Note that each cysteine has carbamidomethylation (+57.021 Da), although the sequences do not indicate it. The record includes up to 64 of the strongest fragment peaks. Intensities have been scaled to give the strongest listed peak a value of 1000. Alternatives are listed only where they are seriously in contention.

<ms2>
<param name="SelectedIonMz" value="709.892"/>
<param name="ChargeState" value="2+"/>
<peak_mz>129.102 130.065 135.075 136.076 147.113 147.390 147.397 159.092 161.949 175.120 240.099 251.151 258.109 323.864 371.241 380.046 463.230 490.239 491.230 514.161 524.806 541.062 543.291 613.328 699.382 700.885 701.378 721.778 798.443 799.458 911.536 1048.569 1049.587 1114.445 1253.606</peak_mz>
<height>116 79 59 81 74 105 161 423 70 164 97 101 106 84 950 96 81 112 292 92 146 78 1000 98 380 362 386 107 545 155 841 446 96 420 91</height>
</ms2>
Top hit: QEIHLVVNDPVR - 0.99
Modified residues: none; Calculated mass: 1417.7678 Da; Share of listed intensity explained: 53%; Cleavages seen: 7 of 11; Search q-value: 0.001; Stretches of unproven order: Q1-E2, V7-D9, P10-V11
Fragment matches:
175.120: y1
240.099: b2-H2O
251.151: int. IH
258.109: b2
371.241: y3
490.239: b4-H2O
491.230: b4-NH3
524.806: y9(2+)
699.382: y6
700.885: prec-H2O(2+)
701.378: prec-NH3(2+)
798.443: y7
911.536: y8

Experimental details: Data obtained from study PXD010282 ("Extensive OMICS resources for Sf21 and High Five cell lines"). The study's record names Spodoptera frugiperda and Trichoplusia ni. Sample conditions: strain: High Five; material: cells; extract: tryptic peptides, high pH reversed-phase prefractionated; method: MaxQuant Andromeda peak list, HCD FTMS. Digestion protease: trypsin. Fragment peaks have been charge-reduced to 1+ wherever their charge could be determined.